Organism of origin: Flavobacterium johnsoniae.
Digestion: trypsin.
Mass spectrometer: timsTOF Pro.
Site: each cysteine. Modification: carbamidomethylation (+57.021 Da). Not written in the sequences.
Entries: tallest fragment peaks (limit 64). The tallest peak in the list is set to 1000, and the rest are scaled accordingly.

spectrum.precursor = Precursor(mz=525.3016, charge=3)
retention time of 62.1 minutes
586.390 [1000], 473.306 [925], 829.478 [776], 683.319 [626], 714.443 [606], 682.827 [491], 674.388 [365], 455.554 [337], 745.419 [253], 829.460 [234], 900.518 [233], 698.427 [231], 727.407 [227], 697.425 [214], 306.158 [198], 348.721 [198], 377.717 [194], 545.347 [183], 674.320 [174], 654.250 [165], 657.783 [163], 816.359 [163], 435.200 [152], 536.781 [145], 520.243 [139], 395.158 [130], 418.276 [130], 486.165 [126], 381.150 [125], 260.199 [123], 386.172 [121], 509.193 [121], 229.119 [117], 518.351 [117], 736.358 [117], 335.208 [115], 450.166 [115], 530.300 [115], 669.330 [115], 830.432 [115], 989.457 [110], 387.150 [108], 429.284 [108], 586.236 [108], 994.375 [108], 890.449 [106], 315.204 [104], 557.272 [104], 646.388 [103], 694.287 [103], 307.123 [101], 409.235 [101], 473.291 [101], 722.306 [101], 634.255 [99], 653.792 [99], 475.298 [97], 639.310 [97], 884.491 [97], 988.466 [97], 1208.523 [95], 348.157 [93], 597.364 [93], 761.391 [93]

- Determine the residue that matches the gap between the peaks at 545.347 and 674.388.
  That is a gap of 129.041, so it matches glutamate (E) (residue mass 129.043).

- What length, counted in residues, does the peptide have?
  The peptide has 14 residues.

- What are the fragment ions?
  260.199 is y2 | 348.157 is int FAE | 387.150 is int AEAD | 473.306 is y4 | 545.347 is b5 | 586.390 is y5 | 646.388 is a6 | 674.388 is b6 | 697.425 is y6-NH3 | 714.443 is y6 | 727.407 is b7-H2O | 745.419 is b7 | 829.478 is y7 | 900.518 is y8

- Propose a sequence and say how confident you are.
  KVVFAEADQLNVLK (almost certain)

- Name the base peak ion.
  Peak m/z 586.390 -> y5: the last 5 residues (LNVLK), charge 1+.